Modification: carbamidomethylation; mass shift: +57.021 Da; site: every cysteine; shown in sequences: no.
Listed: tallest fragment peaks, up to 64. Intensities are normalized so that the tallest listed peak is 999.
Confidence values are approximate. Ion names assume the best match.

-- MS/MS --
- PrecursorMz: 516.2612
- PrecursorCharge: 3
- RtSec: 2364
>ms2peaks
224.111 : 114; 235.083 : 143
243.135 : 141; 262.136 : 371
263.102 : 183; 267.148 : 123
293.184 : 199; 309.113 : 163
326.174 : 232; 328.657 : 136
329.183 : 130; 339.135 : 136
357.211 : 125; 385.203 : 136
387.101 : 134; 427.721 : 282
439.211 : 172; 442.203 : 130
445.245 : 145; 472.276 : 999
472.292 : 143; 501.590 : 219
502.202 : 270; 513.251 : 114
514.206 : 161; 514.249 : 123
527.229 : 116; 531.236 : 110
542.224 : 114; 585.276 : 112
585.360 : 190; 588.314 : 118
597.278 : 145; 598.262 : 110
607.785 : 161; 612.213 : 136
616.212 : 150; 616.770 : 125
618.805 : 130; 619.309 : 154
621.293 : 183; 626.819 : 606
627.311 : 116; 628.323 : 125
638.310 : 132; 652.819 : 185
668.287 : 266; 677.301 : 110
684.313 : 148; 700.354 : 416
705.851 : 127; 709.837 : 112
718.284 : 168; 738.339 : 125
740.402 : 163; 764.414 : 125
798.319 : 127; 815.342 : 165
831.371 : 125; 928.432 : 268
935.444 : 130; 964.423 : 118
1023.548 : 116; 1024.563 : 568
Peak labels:
  262.136 y2 +DK
  472.276 y4 +PI
  585.360 y5 +L
  293.184 y5++
  1023.548 y9
  626.819 y11++ +DN
  700.354 y12++ +F
  718.284 b6
  831.371 b7 +L
  357.211 y3-H2O
  267.148 a2
  439.211 HGLM internal
  514.206 FDNH internal
First choice: FFDNHGLMLPIDK
Est. probability: 0.99
Elemental formula: C72H107N17O19S | Precursor error: -2.1 ppm | Backbone bonds with an ion: 8 of 12 | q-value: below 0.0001 | Protein's organism: Caulobacter vibrioides | Observed mass: 1545.762 Da

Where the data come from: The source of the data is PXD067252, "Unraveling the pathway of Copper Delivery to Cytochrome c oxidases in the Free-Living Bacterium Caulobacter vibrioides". Taxonomy: Caulobacter vibrioides NA1000. The sample: strain: NA1000; material: whole cells. Enzymatic digestion was performed using trypsin. The instrument in this experiment was timsTOF Pro.